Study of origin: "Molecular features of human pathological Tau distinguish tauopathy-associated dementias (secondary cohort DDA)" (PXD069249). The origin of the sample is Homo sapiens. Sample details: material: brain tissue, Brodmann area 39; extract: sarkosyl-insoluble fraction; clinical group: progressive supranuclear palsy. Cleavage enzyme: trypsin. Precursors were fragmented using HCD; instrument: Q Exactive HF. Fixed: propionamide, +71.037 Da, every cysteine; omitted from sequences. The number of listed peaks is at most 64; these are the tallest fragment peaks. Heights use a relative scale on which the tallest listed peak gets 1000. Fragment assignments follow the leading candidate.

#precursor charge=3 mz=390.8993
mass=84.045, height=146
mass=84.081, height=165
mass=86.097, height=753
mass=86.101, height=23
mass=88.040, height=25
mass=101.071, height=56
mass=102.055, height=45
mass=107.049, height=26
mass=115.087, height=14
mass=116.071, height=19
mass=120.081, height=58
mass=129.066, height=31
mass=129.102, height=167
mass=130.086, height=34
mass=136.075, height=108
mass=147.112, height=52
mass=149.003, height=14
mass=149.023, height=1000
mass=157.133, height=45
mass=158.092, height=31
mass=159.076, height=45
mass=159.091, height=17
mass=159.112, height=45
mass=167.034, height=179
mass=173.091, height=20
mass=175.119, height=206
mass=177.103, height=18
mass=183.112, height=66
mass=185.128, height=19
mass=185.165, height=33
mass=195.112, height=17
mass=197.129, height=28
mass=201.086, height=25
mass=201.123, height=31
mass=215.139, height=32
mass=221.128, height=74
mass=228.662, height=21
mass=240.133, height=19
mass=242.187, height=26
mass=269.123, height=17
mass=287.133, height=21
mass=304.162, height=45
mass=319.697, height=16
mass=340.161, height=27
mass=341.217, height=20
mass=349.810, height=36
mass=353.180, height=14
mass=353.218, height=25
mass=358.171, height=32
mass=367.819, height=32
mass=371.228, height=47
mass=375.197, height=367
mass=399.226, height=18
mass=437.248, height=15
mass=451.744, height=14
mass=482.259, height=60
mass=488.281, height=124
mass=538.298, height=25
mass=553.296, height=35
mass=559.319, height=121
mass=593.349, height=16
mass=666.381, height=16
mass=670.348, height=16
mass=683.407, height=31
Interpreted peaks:
175.119 → y1
304.162 → y2
375.197 → y3
488.281 → y4
559.319 → y5
242.187 → b2
371.228 → b3
683.407 → b6
158.092 → y1-NH3
287.133 → y2-NH3
358.171 → y3-NH3
670.348 → y6-NH3
353.218 → b3-H2O
666.381 → b6-NH3
84.045 → Imm-E-H2O
84.081 → Imm-K-NH3
86.097 → Imm-L/I
101.071 → Imm-Q
102.055 → Imm-E
Top candidate: LKELQAIAER [firm]
PTMs: none | Calculated monoisotopic mass: 1169.6768 Da | Precursor mass error: -0.6 ppm | Intensity explained: 46% | Cleavages seen: 7 of 9 | From protein: Voltage-gated potassium channel subunit beta-2 (KCNAB2, Q13303) | Position in protein: 289-298 | Observed mass: 1169.676 Da